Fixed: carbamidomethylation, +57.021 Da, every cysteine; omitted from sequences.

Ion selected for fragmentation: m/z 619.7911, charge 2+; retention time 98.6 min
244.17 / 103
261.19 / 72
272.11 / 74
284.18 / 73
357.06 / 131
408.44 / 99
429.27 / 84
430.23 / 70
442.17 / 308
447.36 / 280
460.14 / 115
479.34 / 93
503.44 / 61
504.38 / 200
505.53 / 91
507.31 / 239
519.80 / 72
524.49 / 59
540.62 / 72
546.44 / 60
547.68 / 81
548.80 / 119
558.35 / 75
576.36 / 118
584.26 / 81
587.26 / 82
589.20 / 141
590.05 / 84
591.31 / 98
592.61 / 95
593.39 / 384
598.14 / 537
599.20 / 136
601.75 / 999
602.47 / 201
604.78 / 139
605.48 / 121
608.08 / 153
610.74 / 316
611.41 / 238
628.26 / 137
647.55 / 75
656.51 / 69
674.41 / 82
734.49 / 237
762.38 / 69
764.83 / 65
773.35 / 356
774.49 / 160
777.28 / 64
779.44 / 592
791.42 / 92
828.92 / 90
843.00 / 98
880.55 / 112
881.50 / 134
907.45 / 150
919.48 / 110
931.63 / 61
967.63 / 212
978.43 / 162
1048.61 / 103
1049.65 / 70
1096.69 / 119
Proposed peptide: [+43.0058]-VESTWNFANK
Estimated confidence: very likely, 90%
Mods: carbamylation on the N-terminus; Molecular formula: C55H79N15O18; Calculated monoisotopic mass: 1237.5728 Da; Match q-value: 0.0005; Source protein: Valine--tRNA ligase (valS, Q05873); Species: Bacillus subtilis; Observed mass: 1237.568 Da
Assignments:
ion	m/z
y2	261.19
y4	479.34
y5	593.39
y6	779.44
y7	880.55
y8	967.63
y9	1096.69
y9 2+	548.80
b2	272.11
b4	460.14
b7	907.45
b8	978.43
y5-NH3	576.36
y6-NH3	762.38
b4-H2O	442.17
b5-H2O	628.26
a2 or y2-NH3	244.17
p-H2O 2+	610.74

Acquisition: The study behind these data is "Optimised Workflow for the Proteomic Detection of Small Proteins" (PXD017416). This sample is of Bacillus subtilis subsp. subtilis str. 168 origin. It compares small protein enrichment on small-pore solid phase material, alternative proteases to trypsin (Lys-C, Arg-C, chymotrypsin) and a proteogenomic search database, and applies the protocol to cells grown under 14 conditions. Recorded for this sample: strain: 168 trp+; material: cells; extract: Lys-C digest; method: LTQ Orbitrap Elite, CID. Digest: trypsin. Fragment ions were generated by CID. Low-resolution MS/MS; allow 0.5 m/z on fragment masses.